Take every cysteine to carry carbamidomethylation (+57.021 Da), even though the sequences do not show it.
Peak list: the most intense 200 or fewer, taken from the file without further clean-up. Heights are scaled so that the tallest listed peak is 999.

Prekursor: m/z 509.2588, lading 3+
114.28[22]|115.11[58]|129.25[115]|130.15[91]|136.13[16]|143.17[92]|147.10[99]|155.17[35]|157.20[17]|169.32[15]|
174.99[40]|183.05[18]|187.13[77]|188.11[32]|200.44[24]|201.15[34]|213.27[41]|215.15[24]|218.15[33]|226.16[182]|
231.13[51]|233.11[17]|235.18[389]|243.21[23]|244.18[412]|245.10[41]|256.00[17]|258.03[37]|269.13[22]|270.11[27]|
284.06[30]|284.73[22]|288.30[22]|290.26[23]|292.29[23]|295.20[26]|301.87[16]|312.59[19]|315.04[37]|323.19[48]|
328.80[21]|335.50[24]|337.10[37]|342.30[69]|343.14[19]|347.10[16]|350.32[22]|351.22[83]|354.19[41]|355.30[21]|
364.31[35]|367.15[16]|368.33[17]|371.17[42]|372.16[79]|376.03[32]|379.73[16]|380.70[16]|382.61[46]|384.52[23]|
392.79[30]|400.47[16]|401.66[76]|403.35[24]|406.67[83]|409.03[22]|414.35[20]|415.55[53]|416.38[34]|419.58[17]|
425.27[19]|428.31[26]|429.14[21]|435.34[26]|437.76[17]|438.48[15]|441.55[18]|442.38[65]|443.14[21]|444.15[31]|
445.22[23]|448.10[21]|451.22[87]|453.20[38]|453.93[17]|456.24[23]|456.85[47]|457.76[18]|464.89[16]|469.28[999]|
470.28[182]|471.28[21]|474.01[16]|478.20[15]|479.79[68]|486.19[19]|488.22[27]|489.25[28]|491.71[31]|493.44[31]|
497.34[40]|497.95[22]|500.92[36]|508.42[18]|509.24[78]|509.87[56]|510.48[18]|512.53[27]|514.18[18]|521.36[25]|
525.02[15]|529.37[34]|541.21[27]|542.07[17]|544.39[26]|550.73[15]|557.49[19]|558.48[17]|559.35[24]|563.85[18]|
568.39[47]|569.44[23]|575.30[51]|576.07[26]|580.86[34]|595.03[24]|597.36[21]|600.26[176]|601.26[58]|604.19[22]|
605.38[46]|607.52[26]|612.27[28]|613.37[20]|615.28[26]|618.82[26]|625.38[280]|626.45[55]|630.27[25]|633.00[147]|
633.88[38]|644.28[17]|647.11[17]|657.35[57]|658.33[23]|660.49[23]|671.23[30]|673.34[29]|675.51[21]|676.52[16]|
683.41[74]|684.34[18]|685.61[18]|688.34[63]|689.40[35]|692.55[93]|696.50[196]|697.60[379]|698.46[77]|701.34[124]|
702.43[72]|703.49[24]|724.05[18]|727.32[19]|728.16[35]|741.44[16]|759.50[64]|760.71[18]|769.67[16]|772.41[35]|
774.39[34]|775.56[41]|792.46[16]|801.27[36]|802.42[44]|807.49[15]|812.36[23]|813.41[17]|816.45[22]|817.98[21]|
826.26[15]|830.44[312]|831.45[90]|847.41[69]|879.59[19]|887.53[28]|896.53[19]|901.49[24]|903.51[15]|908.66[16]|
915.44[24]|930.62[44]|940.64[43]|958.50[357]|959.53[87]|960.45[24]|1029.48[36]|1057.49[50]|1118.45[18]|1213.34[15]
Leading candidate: AADRADTEAGVPGAPK (99%)
Chemical formula: C63H104N20O24
Theoretical neutral mass: 1524.7532 Da
Precursor mass error: +0.9 ppm
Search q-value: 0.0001
Protein: Protein meaA (KEC54_01200, A0AAX3WFR7)
Protein positions: 664-679
Protein's organism: Methylorubrum extorquens
Residues whose order the peaks leave open: R4-D6, G13-A14
Peak identities:
y1+: 147.10
y2+: 244.18
y4+: 372.16
y5+: 469.28
y5++: 235.18
y6+: 568.39
y7+: 625.38
y8+: 696.50
y14++: 692.55
b2+: 143.17
b3+: 258.03
b6+: 600.26
b7+: 701.34
b7++: 351.22
b8+: 830.44
b9+: 901.49
b9++: 451.22
b10+: 958.50
b11+: 1057.49
y2-H2O+: 226.16
b8-H2O++: 406.67
b14-H2O++: 633.00
a2+: 115.11
y5+ M+1: 470.28
y6+ M+1: 569.44
b6+ M+1: 601.26
y7+ M+1: 626.45
b7+ M+1: 702.43
b8+ M+1: 831.45
b10+ M+1: 959.53

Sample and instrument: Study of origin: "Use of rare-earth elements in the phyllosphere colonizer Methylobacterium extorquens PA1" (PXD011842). Organism(s): Methylorubrum extorquens PA1. Sample details: strain: PA1; material: bacterial cells. Enzyme: trypsin. Measured on Orbitrap Fusion (HCD). The fragment scans are low resolution (about ±0.5 m/z).